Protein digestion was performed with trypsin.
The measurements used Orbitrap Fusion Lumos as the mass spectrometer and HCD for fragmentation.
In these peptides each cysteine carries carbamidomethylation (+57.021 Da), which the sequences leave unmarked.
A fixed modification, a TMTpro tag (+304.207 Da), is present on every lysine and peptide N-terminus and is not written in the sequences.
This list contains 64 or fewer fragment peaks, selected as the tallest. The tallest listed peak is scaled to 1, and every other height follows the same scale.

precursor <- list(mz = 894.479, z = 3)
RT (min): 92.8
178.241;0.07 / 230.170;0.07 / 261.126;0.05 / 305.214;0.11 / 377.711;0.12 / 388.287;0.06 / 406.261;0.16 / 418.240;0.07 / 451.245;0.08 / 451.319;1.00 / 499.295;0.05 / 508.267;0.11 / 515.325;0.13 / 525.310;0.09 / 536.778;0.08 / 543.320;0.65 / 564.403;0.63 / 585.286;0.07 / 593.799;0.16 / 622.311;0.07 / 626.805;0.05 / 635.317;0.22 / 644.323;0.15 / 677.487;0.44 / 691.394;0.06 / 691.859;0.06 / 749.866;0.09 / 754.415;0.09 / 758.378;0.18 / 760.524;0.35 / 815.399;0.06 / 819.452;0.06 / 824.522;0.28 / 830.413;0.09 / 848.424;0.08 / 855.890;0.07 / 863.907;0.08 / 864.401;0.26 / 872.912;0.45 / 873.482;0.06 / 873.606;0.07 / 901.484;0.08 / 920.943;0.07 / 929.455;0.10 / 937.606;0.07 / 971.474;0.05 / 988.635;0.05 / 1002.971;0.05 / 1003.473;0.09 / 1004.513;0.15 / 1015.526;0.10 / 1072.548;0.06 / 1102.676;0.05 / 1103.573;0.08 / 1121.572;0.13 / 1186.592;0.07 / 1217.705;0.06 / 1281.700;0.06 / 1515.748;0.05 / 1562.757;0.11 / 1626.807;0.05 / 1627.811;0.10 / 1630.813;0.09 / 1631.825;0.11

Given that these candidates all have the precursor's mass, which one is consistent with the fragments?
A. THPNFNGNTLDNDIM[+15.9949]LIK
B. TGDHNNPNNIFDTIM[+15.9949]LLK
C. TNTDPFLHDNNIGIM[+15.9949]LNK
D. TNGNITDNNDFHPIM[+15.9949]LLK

A - THPNFNGNTLDNDIM[+15.9949]LIK. Matched b and y ions stand at 25 for A, 9 for B, 2 for C and 9 for D.

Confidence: very high, 99%
Peak annotations: 261.126 = int(IM[+15.9949]), 305.214 = tag ion, 377.711 = b4++, 406.261 = b1, 451.245 = b5++, 451.319 = y1, 508.267 = b6++, 515.325 = a2, 525.310 = b2-H2O, 536.778 = b7++, 543.320 = b2, 564.403 = y2, 585.286 = b8-NH3++, 593.799 = b8++, 635.317 = b9-H2O++, 644.323 = b9++, 677.487 = y3, 691.859 = b10-H2O++, 749.866 = b11-NH3++, 754.415 = b4, 758.378 = b11++, 760.524 = y4-CH4SO, 815.399 = b12++, 824.522 = y4, 863.907 = b13-H2O++, 864.401 = b13-NH3++, 872.912 = b13++, 873.606 = y5-CH4SO, 901.484 = b5, 920.943 = b14-NH3++, 929.455 = b14++, 937.606 = y5, 988.635 = y6-CH4SO, 1002.971 = b15++, 1003.473 = b15++ M+1, 1015.526 = b6, 1072.548 = b7, 1102.676 = y7-CH4SO, 1186.592 = b8, 1217.705 = y8-CH4SO, 1281.700 = y8, 1515.748 = b11